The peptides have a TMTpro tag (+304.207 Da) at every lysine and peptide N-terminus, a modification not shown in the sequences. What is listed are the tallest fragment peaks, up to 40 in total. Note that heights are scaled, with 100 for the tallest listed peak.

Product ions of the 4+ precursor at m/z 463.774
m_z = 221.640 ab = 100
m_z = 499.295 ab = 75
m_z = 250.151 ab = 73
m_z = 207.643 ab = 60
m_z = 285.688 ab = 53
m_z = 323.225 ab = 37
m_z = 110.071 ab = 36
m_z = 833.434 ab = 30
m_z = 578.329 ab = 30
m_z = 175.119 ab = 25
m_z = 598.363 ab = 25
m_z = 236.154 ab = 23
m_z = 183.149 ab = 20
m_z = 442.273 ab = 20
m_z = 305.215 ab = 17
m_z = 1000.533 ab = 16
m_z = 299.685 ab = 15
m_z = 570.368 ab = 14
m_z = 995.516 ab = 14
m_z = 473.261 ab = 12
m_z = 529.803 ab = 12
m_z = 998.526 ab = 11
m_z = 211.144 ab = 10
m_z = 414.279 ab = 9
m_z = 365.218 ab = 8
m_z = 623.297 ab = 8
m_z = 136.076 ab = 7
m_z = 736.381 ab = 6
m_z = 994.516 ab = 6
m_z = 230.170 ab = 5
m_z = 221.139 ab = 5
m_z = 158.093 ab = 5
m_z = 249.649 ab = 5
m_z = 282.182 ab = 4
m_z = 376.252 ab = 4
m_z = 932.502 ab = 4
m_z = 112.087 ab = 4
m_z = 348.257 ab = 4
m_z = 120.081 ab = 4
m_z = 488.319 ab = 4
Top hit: HRVLYCEVPK
Certainty: 0.45
Neutral mass: 1851.067 Da
Fragment matches: 578.329: y7 2+, 442.273: b1, 221.640: b1 2+, 598.363: b2, 299.685: b2 2+, 529.803: b6-H2O 2+, 414.279: a1, 570.368: a2, 110.071: immonium H, 112.087: immonium R-NH3, 136.076: immonium Y, 305.215: whole tag

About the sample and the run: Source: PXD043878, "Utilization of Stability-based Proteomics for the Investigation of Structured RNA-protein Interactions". Organism(s): Homo sapiens. Sample details: strain: LNCaP; material: nuclear lysate. Protease used: trypsin. Measured on Orbitrap Exploris 480 (HCD).